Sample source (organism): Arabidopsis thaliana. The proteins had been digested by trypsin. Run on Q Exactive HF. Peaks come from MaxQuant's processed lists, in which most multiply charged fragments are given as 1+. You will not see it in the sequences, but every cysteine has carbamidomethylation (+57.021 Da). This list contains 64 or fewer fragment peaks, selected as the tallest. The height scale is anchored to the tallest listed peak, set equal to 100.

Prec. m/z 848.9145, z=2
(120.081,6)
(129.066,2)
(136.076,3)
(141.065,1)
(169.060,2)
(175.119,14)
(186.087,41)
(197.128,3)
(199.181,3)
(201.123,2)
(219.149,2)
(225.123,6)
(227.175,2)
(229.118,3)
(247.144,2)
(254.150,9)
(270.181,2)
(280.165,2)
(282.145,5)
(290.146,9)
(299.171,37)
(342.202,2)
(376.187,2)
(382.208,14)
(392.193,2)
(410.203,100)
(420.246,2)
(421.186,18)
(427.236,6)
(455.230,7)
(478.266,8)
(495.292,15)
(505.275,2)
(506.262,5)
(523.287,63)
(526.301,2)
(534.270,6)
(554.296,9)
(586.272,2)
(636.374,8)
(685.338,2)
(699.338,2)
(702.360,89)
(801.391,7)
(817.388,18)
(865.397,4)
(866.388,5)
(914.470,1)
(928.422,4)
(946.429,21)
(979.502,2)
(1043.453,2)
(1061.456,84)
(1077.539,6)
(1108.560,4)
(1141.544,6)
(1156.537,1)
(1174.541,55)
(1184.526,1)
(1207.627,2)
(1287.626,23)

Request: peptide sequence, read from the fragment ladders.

For the precursor at m/z 848.9145 in charge state 2+, the neutral mass is 1695.814 Da.

y series | from C-terminus | start H2O + H+ (19.018):
y1 175.119: +156.101 = R
y2 290.146: +115.027 = D
y3 421.186: +131.040 = M
y4 534.270: +113.084 = L/I
y6 702.360: +168.090 = perhaps A + P (order unknown)
y7 817.388: +115.028 = D
y8 946.429: +129.041 = E
y9 1061.456: +115.027 = D
y10 1174.541: +113.085 = L/I
y11 1287.626: +113.085 = L/I
Mass difference, last y ion to MH+: 409.20 = residues not identified by this step

In the b series, reading runs from the N-terminus and begins at a proton (1.007):
b 225.123: +224.116 = residues not identified by this step
b 282.145: +57.022 = G
b 410.203: +128.058 = Q
b 523.287: +113.084 = L/I
b 636.374: +113.087 = L/I

Result: [224.116 Da]GQLLDED[168.090 Da]LMDR, incomplete where a mass is shown. Read L as L or I.

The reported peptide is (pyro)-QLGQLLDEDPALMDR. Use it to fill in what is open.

- (pyro)-QL: calculated 224.116, observed 224.116
- PA: calculated 168.090, observed 168.090
Calculated mass 1695.814 Da; observed 1695.814 Da.

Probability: 99%
Fragment annotation:
y1	175.119
y2	290.146
y3	421.186
y4	534.270
y6	702.360
y7	817.388
y8	946.429
y9	1061.456
y10	1174.541
y11	1287.626
b2	225.123
b3	282.145
b4	410.203
b5	523.287
b6	636.374
y6-NH3	685.338
y8-H2O	928.422
y9-H2O	1043.453
y10-H2O	1156.537
y12-H2O(2+)	699.338
b4-H2O	392.193
b5-H2O	505.275
b5-NH3	506.262
a2	197.128
a3	254.150
a4	382.208
a5	495.292
internal GQ	186.087
internal LL-CO	199.181
internal LD-CO	201.123
internal LL	227.175
internal LD	229.118
internal LGQ	299.171
internal LLD	342.202